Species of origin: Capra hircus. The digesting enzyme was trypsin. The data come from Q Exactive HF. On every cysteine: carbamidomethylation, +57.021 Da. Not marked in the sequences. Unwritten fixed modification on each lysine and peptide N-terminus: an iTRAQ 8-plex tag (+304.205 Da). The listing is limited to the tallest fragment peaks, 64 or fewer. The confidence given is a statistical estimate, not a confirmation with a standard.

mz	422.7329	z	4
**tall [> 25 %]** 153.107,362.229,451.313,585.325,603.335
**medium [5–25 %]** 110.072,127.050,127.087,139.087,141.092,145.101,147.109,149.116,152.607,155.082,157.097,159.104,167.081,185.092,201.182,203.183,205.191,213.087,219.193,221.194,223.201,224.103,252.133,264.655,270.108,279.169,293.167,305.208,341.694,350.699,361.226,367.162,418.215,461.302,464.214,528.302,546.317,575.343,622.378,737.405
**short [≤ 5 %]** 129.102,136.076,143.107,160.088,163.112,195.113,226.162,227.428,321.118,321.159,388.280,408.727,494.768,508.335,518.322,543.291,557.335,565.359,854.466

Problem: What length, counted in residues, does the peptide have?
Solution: Its length is 12 residues.

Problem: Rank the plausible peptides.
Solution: GPSGPPGPDGNK [99%]

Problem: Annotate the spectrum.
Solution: 362.229 (b1); 603.335 (b4); 451.313 (y1); 585.325 (b4-H2O); 305.208 (cleaved tag); 270.108 (int(GPD)); 622.378 (y3); 252.133 (int(GPP)); 546.317 (b3); 464.214 (int(PPGPD)); 737.405 (y4); 575.343 (a4); 528.302 (b3-H2O); 518.322 (a3); 226.162 (y1++); 854.466 (b7); 565.359 (y2); 543.291 (y8++); 494.768 (y7++); 408.727 (y5-H2O++)

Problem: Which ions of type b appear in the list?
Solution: b1, b3, b4 and b7.

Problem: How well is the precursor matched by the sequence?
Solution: By calculation the m/z is 422.7360, which means an error of -7.4 ppm.

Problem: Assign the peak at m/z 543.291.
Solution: The peak at m/z 543.291 is the ion y8++, which here means the last 8 residues (PPGPDGNK), charge 2+.

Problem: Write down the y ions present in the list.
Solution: y1, y2, y3, y4, y7 and y8.